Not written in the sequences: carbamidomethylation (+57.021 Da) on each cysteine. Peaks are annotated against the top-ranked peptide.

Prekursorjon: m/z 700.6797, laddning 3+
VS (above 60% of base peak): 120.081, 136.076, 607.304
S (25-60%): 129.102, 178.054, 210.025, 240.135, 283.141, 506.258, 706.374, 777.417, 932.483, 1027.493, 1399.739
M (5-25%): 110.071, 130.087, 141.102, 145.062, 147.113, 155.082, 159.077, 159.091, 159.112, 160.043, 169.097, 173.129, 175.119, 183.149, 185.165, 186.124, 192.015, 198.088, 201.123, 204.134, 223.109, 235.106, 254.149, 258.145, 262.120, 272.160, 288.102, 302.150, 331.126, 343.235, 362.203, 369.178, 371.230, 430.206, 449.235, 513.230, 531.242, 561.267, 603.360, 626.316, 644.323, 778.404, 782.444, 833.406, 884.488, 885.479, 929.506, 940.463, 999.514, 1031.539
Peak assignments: y1 +K (147.11) | y2 +G (204.13) | y4 +GT (362.20) | y5 +S (449.24) | y6 +G (506.26) | y7 +T (607.30) | y8 +V (706.37) | y9 +A (777.42) | y10 +Y (940.46) | y11 +S (1027.49) | b2 +GS (145.06) | b4 +AD (331.13) | b6 +SI (531.24) | b7 +L (644.32) | y1-H2O (129.10) | y1-NH3 (130.09) | y2-H2O (186.12) | b3-H2O (198.09) | b6-H2O (513.23) | b7-H2O (626.32) | int PA-CO (141.10) | int SA (159.08) | int PA (169.10) | int SI-CO (173.13) | int SI (201.12) | int FS (235.11) | int VTG-H2O (240.14) | int AVT-H2O (254.15) | int VTG (258.15) | int NF (262.12) | int AVT (272.16) | int PAN (283.14) | int PANF (430.21) | F immonium (120.08) | Y immonium (136.08)
Likeliest peptide: GSADSILPANFSYAVTGSGTGK
Conf.: 0.99
Mods: none
Formula: C91H142N24O33
Intensity explained: 65%
Bond coverage: 14 of 21
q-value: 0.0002
Precursor neutral mass: 2099.017 Da

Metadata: Cleaved with trypsin. MS instrument: Orbitrap Fusion. The software merged each recognised isotope cluster into one peak at charge 1.